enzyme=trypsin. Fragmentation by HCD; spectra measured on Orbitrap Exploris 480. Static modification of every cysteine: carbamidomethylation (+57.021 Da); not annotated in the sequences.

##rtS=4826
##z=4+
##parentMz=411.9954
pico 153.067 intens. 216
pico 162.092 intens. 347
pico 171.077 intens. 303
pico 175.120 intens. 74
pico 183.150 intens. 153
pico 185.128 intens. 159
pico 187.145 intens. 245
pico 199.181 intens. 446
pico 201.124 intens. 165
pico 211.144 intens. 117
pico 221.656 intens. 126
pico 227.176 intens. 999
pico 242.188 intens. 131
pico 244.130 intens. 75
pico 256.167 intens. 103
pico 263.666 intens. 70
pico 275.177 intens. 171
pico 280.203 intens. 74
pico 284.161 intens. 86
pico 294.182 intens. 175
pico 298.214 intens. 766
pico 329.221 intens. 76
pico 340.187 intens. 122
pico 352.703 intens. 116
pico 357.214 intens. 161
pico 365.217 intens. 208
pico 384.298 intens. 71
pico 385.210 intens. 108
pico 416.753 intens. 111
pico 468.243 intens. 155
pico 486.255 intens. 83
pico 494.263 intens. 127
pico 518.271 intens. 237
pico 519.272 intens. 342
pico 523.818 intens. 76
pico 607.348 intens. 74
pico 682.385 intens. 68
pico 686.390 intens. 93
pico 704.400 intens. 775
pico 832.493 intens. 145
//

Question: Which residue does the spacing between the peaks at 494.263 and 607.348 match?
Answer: The spacing of 113.085 matches leucine or isoleucine (L/I), whose residue mass is 113.084.

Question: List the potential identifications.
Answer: IKDLETLKPLEAFK (0.99)

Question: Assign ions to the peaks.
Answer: 704.400: y6, 365.217: y3, 294.182: y2, 357.214: b3, 832.493: y7, 242.188: b2, 494.263: y4, 340.187: b3-NH3, 352.703: y6^2, 416.753: y7^2, 686.390: y6-H2O, 486.255: internal KDLE, 329.221: a3, 523.818: y9^2, 607.348: y5, 682.385: b6-H2O

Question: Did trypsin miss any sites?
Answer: 1 (after K2).